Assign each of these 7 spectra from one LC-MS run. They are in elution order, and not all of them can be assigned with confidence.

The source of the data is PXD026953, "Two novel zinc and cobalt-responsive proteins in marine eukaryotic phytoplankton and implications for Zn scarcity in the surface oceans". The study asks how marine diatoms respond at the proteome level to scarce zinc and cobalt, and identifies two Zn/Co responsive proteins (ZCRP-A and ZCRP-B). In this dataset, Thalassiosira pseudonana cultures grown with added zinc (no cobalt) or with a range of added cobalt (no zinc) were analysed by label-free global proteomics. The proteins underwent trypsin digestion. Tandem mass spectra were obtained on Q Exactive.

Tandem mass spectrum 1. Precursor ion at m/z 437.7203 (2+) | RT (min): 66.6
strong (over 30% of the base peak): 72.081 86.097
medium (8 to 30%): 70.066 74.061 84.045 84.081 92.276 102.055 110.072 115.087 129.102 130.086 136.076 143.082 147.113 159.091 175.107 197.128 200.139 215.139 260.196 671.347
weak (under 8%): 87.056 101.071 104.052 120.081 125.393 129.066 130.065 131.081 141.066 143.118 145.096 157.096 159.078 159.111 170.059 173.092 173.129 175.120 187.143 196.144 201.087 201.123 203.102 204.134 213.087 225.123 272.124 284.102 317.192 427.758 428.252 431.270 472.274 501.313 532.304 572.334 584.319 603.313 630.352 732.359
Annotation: 70.066 imm P, 84.045 imm E-H2O, 84.081 imm K-NH3, 86.097 imm L/I, 102.055 imm E, 104.052 imm M, 115.087 a2, 129.102 y1-H2O, 130.086 y1-NH3, 143.082 b2, 147.113 y1, 260.196 y2, 272.124 b3, 472.274 y4, 603.313 y5, 732.359 y6
ID: AAEMPDIK (60%) / other (40%)

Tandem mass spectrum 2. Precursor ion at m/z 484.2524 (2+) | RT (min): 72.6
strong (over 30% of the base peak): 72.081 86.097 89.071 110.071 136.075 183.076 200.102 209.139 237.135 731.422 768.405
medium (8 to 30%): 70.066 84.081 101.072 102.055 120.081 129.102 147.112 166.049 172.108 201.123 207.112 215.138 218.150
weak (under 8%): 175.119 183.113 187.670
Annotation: -
ID: unassigned

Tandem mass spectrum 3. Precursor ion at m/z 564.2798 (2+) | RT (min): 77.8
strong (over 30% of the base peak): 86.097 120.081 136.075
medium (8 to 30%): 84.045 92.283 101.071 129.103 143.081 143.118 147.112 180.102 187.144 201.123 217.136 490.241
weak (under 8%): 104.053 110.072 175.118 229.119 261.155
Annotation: -
ID: none found

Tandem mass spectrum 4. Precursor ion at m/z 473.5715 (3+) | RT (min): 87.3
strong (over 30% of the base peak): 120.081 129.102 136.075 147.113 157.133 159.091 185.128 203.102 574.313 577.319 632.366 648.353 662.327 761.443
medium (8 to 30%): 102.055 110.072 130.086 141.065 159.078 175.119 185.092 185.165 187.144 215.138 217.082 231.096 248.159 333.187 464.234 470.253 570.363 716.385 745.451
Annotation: 120.081 imm F, 129.102 y1-H2O, 130.086 y1-NH3, 147.113 y1, 159.091 y3-H2O^2, 185.092 b2-H2O, 203.102 b2, 464.234 y9^2
ID: TTTTSSSVFATTSK (60%) / other (40%)

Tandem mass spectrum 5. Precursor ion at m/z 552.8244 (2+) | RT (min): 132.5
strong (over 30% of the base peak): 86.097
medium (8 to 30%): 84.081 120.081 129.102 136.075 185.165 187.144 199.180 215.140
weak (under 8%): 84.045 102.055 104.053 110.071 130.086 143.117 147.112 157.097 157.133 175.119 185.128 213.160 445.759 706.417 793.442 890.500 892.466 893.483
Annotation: 86.097 imm L/I, 136.075 imm Y, 157.133 int AL-CO, 175.119 y1, 185.128 int AL, 187.144 a2, 215.140 b2, 445.759 y8^2, 706.417 y6, 793.442 y7, 890.500 y8
ID: LTPSALAYLR (65%) / other (35%)

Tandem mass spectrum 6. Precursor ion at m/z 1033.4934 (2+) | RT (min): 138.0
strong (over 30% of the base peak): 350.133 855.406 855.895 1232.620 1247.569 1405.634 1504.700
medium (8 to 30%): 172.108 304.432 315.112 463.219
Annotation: 350.133 b3, 463.219 b4, 1247.569 y11, 1405.634 y13, 1504.700 y14
ID: YDALVVGTPTWNTGADTER (90%)
Bond coverage: 5 of 18; From protein: Flavodoxin-like domain-containing protein (THAPSDRAFT_28635, B8C5W0)

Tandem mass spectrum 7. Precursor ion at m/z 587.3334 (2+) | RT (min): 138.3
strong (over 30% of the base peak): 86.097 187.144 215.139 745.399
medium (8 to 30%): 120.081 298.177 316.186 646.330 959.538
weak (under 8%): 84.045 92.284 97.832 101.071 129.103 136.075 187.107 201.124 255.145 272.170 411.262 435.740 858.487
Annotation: -
ID: unassigned